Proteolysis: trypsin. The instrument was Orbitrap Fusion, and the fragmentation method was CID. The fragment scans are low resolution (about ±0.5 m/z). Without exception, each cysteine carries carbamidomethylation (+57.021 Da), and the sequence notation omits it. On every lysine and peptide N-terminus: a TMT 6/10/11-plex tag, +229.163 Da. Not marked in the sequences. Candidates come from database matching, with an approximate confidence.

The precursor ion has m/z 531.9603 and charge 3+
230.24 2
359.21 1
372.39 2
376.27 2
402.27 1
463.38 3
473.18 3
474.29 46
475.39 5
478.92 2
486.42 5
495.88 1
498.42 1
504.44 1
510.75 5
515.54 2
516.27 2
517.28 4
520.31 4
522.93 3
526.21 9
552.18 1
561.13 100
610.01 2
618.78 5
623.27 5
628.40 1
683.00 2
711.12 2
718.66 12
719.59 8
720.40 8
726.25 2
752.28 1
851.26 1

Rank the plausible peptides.
EDLRVECSK [0.99]

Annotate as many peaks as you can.
372.39 (b4(2+)); 376.27 (y1); 463.38 (y2); 474.29 (b2); 475.39 (b2+i); 486.42 (b6(2+)); 526.21 (prec-H2O(3+)); 561.13 (y7(2+)); 623.27 (y3)

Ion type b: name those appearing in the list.
b2, b4 and b6.

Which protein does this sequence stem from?
17S U2 SnRNP complex component HTATSF1 (HTATSF1, O43719), residues 289 to 297.